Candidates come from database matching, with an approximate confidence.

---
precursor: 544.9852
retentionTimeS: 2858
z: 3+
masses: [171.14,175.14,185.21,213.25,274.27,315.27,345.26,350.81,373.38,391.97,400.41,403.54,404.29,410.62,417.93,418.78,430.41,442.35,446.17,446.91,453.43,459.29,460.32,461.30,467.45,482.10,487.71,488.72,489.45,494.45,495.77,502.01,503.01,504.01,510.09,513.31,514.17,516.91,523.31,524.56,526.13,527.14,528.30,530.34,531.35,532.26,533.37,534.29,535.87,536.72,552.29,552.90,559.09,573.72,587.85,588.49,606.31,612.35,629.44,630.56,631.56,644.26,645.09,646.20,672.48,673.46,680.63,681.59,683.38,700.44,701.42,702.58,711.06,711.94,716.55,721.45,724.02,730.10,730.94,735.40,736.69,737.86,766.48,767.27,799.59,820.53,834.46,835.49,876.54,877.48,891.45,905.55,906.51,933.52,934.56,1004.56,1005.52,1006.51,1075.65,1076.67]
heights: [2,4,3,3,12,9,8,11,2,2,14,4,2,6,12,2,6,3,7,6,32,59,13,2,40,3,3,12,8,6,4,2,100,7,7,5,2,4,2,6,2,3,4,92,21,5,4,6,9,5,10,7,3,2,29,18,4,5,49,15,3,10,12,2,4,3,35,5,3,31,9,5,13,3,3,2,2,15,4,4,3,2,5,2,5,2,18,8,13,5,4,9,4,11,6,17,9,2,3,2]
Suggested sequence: VIGQHEAVVAVANAVR (near certain)
Calculated monoisotopic mass: 1631.9107 Da; Intensity explained: 69%; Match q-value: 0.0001; Measured neutral mass: 1631.934 Da; Residues whose order the peaks leave open: V1-I2, G3-A7
Annotated peaks: b10++ at 503.01 | y5 at 530.34 | y4 at 459.29 | y6 at 629.44 | b9++ at 467.45 | b14++ at 680.63 | y7 at 700.44 | b12++ at 587.85 | y5 M+1 at 531.35 | b8 at 834.46 | b10 at 1004.56 | y6 M+1 at 630.56 | b15++ at 730.10 | y8++ at 400.41 | y4 M+1 at 460.32 | y14++ at 711.06 | b8++ at 417.93 | y2 at 274.27 | b13++ at 645.09 | b9 at 933.52 | y7++ at 350.81 | b11++ at 552.29 | b10 M+1 at 1005.52 | y6++ at 315.27 | y7 M+1 at 701.42 | y3 at 345.26 | b8 M+1 at 835.49 | b9 M+1 at 934.56 | y5-NH3 at 513.31 | y8 at 799.59 | y6-NH3 at 612.35 | y1 at 175.14 | b7 at 735.40 | y7-NH3 at 683.38 | a2 at 185.21 | b2 at 213.25 | y5-NH3 M+1 at 514.17

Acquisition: Sample conditions: organism: Azotobacter chroococcum; strain: NCIMB 8003; material: cells. Digest: trypsin. Fragmentation was carried out by CID, with Orbitrap Fusion as the instrument. Expect fragment mass errors of up to 0.5 m/z.